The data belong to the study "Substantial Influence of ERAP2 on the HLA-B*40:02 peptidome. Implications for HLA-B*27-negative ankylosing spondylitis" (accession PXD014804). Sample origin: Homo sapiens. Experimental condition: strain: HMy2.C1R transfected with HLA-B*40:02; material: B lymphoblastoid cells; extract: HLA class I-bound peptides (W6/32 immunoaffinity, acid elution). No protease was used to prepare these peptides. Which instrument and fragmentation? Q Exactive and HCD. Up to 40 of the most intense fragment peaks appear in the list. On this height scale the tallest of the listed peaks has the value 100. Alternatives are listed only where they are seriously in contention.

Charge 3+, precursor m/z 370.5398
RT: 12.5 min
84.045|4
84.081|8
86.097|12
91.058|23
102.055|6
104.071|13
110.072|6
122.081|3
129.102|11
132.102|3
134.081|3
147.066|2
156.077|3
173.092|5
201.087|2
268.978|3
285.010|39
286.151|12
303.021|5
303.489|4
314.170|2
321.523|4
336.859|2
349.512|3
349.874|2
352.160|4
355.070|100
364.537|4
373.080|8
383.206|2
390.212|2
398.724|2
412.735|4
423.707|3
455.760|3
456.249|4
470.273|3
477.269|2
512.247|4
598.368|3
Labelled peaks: y3 = 314.170; y4 = 470.273; y5 = 598.368; y7++ = 412.735; b2 = 286.151; b3 = 383.206; b4 = 512.247; b6++ = 398.724; y1-H2O = 102.055; b6-NH3++ = 390.212; prec-H2O+++ = 364.537; immonium E-H2O = 84.045; immonium K-NH3 = 84.081
Best hit: REPEKRPPT 90%
Chemical formula: C47H80N16O15